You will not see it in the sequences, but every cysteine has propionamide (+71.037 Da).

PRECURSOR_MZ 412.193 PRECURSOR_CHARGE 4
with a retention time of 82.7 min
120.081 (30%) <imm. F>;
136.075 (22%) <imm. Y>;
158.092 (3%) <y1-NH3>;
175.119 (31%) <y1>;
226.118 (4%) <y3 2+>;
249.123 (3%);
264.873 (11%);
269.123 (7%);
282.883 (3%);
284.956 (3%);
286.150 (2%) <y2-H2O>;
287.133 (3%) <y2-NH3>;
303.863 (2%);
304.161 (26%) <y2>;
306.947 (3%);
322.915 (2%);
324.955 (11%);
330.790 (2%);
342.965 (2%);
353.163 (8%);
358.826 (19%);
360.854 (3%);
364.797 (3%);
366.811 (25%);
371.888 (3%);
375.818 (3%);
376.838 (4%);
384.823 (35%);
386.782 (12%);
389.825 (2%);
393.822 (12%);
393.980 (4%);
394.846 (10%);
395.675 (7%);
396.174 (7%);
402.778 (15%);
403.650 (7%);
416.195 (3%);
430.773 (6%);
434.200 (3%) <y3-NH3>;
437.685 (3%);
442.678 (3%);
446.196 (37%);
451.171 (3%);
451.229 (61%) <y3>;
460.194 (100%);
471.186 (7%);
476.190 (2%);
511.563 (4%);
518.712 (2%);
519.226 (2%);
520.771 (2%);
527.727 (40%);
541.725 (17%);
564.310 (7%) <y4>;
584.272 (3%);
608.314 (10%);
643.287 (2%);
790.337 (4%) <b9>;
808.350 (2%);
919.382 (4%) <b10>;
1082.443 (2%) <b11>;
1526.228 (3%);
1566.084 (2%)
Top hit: LGGPEAGLGEYLFER plus a calcium ion in place of two protons (+37.947 Da), site not determined, possible
Precursor neutral mass: 1644.743 Da

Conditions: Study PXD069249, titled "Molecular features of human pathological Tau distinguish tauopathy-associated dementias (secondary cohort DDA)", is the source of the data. The sample derives from Homo sapiens. Pathological Tau was isolated from post-mortem brain tissue of people with different tauopathies to find disease-specific molecular features. This subset compares progressive supranuclear palsy, corticobasal degeneration and Pick's disease in one brain region (Brodmann area 39). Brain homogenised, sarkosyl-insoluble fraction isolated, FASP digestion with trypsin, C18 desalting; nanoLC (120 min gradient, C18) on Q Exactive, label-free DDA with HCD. Proteolytic enzyme: trypsin. Spectra from Q Exactive HF, fragmentation method HCD.